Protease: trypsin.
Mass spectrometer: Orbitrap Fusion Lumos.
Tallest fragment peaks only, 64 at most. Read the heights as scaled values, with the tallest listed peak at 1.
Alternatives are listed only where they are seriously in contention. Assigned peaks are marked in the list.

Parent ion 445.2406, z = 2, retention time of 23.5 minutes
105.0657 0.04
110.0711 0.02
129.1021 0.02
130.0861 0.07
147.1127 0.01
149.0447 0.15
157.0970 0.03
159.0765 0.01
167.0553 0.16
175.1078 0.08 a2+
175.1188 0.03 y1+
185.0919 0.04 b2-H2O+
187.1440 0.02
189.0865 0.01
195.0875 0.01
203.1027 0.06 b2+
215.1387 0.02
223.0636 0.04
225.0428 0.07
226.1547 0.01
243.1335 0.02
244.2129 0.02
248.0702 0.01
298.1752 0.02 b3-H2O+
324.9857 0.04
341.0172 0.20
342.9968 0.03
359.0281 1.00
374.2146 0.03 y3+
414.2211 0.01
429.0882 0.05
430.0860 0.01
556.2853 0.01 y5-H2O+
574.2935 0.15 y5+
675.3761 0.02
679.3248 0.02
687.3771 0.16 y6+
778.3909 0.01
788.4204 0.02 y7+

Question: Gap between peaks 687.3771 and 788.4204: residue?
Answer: The residue matching the gap of 101.0433 is threonine (T), residue mass 101.0477.

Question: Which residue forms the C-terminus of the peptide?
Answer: Arginine, symbol R.

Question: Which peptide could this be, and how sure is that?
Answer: TTLEAAQR
Conf.: near certain
Close rivals: nothing close

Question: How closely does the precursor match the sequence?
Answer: The error is +0.2 ppm relative to the theoretical m/z of 445.2405.